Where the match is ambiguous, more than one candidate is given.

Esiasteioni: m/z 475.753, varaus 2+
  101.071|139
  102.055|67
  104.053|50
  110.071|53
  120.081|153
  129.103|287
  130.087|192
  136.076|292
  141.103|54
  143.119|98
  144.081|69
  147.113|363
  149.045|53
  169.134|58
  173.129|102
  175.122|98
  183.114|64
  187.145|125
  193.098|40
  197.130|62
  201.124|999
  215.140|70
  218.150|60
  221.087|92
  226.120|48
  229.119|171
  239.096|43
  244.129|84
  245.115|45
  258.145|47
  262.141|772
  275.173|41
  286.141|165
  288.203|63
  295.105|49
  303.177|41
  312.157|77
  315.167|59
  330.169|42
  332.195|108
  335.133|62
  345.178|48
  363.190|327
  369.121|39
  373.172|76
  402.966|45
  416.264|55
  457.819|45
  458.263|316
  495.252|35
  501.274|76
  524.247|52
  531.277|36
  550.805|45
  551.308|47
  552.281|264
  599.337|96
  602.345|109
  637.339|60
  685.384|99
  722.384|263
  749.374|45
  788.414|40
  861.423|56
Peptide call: DLGIGYNAK (0.99)
PTMs: none; Monoisotopic mass: 949.4869 Da; Matched intensity: 43%; Protein match: Probable transcriptional regulatory protein HAH1 (YGR021W, P53212); Organism: Saccharomyces cerevisiae; Residues the ladder does not order: D1-L2
Explained peaks: 129.103: y1-H2O; 130.087: y1-NH3; 136.076: immonium Y; 147.113: y1; 201.124: a2; 218.150: y2; 229.119: b2; 258.145: a3; 286.141: b3; 315.167: y3-NH3; 332.195: y3; 335.133: GYN internal; 495.252: y4; 552.281: y5; 722.384: y7

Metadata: In terms of species, the sample is from Saccharomyces cerevisiae. Experimental condition: material: mitochondria; genotype: wild type; method: Orbitrap Exploris 480, DDA positive mode. The peptides come from proteins digested with trypsin. Precursors were fragmented using HCD.